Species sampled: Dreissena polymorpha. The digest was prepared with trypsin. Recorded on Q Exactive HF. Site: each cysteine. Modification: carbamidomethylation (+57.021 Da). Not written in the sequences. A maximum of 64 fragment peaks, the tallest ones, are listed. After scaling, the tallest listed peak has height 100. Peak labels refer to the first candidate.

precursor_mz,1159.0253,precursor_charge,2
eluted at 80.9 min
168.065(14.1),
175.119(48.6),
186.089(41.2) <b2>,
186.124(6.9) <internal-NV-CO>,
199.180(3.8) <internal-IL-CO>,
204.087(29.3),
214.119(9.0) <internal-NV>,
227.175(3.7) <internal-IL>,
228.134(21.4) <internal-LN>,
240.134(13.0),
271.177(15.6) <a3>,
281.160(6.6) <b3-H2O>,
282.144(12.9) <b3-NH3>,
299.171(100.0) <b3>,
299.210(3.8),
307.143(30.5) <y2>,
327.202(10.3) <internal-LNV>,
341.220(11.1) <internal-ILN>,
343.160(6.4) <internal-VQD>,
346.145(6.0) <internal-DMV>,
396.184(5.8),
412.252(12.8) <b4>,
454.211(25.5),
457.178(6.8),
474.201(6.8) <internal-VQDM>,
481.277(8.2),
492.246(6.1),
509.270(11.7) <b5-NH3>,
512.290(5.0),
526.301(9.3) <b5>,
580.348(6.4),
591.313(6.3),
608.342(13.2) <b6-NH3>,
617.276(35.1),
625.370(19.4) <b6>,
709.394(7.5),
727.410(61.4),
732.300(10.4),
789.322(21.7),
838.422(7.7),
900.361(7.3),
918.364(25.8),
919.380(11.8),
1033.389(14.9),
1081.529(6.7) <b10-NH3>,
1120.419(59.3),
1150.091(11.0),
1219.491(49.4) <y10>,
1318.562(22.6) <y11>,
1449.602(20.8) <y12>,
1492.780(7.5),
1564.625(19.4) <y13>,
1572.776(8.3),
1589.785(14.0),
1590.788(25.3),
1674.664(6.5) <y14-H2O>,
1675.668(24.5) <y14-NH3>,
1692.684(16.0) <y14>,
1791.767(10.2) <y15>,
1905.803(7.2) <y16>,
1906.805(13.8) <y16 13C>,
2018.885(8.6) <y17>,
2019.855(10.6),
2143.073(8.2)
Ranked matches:
  NAILNVQDMVES(fo)DAGVYYCK - 0.80
  anything else - 0.20
Neutral mass: 2316.036 Da